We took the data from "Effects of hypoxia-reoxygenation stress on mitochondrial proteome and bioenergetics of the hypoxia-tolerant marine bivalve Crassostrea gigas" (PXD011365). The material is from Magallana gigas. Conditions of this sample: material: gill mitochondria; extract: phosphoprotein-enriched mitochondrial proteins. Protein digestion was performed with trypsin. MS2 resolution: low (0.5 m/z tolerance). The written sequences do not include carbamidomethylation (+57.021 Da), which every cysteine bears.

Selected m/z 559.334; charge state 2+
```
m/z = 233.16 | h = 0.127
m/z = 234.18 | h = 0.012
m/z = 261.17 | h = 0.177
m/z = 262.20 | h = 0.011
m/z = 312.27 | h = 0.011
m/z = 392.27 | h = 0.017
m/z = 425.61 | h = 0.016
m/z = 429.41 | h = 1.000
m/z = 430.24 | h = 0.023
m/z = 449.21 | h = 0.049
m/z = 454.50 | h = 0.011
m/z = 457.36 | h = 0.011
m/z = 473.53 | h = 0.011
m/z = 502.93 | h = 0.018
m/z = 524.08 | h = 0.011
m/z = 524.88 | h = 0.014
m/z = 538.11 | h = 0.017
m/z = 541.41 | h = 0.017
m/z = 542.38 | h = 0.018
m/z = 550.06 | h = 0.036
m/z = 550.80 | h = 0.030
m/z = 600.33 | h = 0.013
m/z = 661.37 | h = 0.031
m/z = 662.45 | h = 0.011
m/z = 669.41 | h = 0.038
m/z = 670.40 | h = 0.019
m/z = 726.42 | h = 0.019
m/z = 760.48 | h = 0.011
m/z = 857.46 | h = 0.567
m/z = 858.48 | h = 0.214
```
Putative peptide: IFPVVIGTSGK
Confidence: 99%
PTMs: none | Chemical formula: C53H88N12O14 | Calculated monoisotopic mass: 1116.6543 Da | Bonds covered: 3 of 10 | Neutral mass: 1116.653 Da | Order not fixed by the main ion series: I1-F2, P3-V4, V5-I6, G7-K11
Peaks accounted for: 233.16 (a2); 261.17 (b2); 429.41 (y9^2+); 449.21 (y5); 661.37 (y7); 662.45 (y7 isotope); 669.41 (b6); 670.40 (b6 isotope); 857.46 (y9); 858.48 (y9 isotope)